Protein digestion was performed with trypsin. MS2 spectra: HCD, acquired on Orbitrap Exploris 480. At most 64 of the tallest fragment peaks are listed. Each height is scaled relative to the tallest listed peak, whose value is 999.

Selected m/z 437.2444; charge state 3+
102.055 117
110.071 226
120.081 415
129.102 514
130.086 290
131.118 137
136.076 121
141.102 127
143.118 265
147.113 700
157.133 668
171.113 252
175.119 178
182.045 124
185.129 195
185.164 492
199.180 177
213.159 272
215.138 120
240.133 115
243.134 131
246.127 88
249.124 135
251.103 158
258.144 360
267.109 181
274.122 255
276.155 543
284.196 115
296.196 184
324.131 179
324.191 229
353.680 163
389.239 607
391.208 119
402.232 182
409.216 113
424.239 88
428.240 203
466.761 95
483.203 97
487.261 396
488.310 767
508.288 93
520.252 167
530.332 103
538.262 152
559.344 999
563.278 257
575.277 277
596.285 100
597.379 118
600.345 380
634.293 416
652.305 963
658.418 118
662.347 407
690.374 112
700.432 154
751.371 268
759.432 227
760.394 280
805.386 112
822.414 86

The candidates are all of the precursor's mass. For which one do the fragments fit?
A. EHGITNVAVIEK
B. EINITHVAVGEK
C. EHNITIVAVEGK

(A)

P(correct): 99%
Labelled peaks: {"102.06": "a1", "110.07": "imm H", "129.10": "y1-H2O", "130.09": "y1-NH3", "143.12": "GI-CO internal", "147.11": "y1", "171.11": "GI internal", "185.16": "VI-CO internal", "213.16": "VI internal", "215.14": "IT internal", "243.13": "IE internal", "258.14": "y2-H2O", "267.11": "b2", "276.16": "y2", "284.20": "AVI internal", "324.13": "b3", "389.24": "y3", "409.22": "HGIT internal", "488.31": "y4", "520.25": "b5-H2O", "538.26": "b5", "559.34": "y5", "634.29": "b6-H2O", "652.31": "b6", "658.42": "y6", "751.37": "b7", "805.39": "b8-NH3", "822.41": "b8"}